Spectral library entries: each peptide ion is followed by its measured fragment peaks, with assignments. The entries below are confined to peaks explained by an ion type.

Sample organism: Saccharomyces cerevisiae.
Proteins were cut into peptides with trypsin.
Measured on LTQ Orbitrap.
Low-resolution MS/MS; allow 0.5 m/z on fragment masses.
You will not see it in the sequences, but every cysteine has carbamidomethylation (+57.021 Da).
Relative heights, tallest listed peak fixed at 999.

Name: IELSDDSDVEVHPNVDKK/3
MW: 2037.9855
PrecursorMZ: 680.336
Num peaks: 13
243.06 55 b2+
599.76 45 y16+++
661.41 109 b12-H2O++
670.41 75 b12++
741.47 65 y13++
799.01 75 y14++
833.59 28 y15-H2O++
842.53 356 y15++
882.88 33 b16++
890.25 111 y16-H2O++
898.93 999 y16++
954.66 21 y17-H2O++
963.41 62 y17++
Estimated probability: 99%

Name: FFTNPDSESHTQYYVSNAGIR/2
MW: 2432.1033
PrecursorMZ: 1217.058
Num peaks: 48
530.30 64 y5+
599.27 63 y6-H2O+
617.32 451 y6+
618.44 49 y6+ isotope
716.55 264 y7+
717.46 86 y7+ isotope
722.21 125 b6+
856.34 111 y15++
879.46 482 y8+
880.52 158 y8+ isotope
962.70 999 y17++
1019.44 215 y18++
1025.38 81 b9+
1026.39 50 b9+ isotope
1042.56 552 y9+
1043.69 358 y9+ isotope
1060.96 164 y19-H2O++
1144.49 112 b10-H2O+
1162.56 350 b10+
1163.56 79 b10+ isotope
1170.52 341 y10+
1171.72 107 y10+ isotope
1245.52 90 b11-H2O+
1254.56 57 y11-NH3+
1263.44 145 b11+
1264.51 60 b11+ isotope
1271.56 603 y11+
1272.70 212 y11+ isotope
1408.73 372 y12+
1409.66 198 y12+ isotope
1495.64 652 y13+
1496.79 280 y13+ isotope
1536.53 78 b13-H2O+
1554.51 242 b13+
1555.63 127 b13+ isotope
1624.65 130 y14+
1693.86 162 y15-H2O+
1695.05 114 y15-H2O+ isotope
1699.64 83 b14-H2O+
1711.81 500 y15+
1712.86 319 y15+ isotope
1717.57 218 b14+
1718.73 143 b14+ isotope
1798.73 99 b15-H2O+
1816.77 323 b15+
1817.76 218 b15+ isotope
1923.89 310 y17+
1924.96 149 y17+ isotope
Estimated probability: 99%

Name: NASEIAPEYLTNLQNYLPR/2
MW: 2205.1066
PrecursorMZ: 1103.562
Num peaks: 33
385.34 93 y3+
548.42 68 y4+
568.39 37 b6-H2O+
569.41 122 b6-NH3+
586.26 54 b6+
662.59 150 y5+
790.62 121 y6+
795.54 23 b8-NH3+
903.56 94 y7+
904.46 22 y7+ isotope
1011.31 33 y17++
1017.69 115 y8+
1070.59 24 b10-H2O+
1088.55 68 b10+
1189.56 32 b11+
1231.80 38 y10+
1394.86 80 y11+
1416.77 49 b13+
1417.92 15 b13+ isotope
1545.01 99 b14+
1603.82 45 y13-NH3+
1605.00 11 y13-NH3+ isotope
1620.94 999 y13+
1621.97 252 y13+ isotope
1692.07 351 y14+
1693.18 66 y14+ isotope
1804.97 84 y15+ or b16-NH3+
1821.98 212 b16+
1823.02 60 b16+ isotope
1918.08 116 b17-NH3+
1919.00 37 b17-NH3+ isotope
1935.02 432 b17+
1936.08 94 b17+ isotope
Estimated probability: 99%

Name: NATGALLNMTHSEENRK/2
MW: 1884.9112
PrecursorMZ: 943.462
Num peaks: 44
417.19 131 y3+
511.42 149 b6-NH3+
546.33 150 y4+
624.29 138 b7-NH3+
675.47 154 y5+
727.51 171 y12-H2O++ or a8+
736.39 178 y12++
762.43 484 y6+
763.50 118 y6+ isotope
800.72 299 y14++
851.24 634 y15++
870.76 999 b16++
881.39 80 y7-H2O+
882.38 94 y7-NH3+
886.32 171 b9+
887.23 80 b9+ isotope
899.47 478 y7+
900.45 186 y7+ isotope
934.40 874 prec-H2O++
969.39 97 b10-H2O+
970.39 114 b10-NH3+
982.47 136 y8-H2O+
987.54 109 b10+
1000.42 460 y8+
1001.59 190 y8+ isotope
1106.40 112 b11-H2O+
1107.52 117 b11-NH3+
1124.50 232 b11+
1125.57 88 b11+ isotope
1131.59 329 y9+
1132.47 121 y9+ isotope
1228.60 161 y10-NH3+
1229.56 87 y10-NH3+ isotope
1245.53 762 y10+
1246.52 323 y10+ isotope
1340.54 212 b13+
1341.64 181 b13+ isotope
1358.60 389 y11+
1359.65 241 y11+ isotope
1452.68 79 b14-NH3+
1469.71 231 b14+
1470.65 115 b14+ isotope
1471.65 174 y12+
1472.65 121 y12+ isotope
Estimated probability: 99%

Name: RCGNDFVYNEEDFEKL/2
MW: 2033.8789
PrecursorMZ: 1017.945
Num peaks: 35
488.20 75 b4+
536.17 186 y4+
586.37 53 b5-NH3+
603.30 999 b5+
604.35 154 b5+ isotope
651.33 130 y5+
732.47 40 b6-H2O+
750.40 283 b6+
751.43 102 b6+ isotope
780.23 119 y6+
821.39 134 a7+
831.41 81 b7-H2O+ or y13++
849.33 666 b7+
850.48 277 b7+ isotope
909.41 127 y7+
995.42 172 b8-NH3+
1009.18 362 prec-H2O++
1126.74 188 b9+
1186.55 209 y9+
1187.63 109 y9+ isotope
1255.62 301 b10+
1256.66 159 b10+ isotope
1285.43 126 y10+
1286.46 55 y10+ isotope
1384.54 407 b11+
1385.61 232 b11+ isotope
1432.88 519 y11+
1433.79 224 y11+ isotope
1499.57 968 b12+
1500.47 643 b12+ isotope
1646.74 301 b13+
1647.82 309 b13+ isotope
1718.69 46 y14+
1775.61 603 b14+
1776.65 568 b14+ isotope
Estimated probability: 99%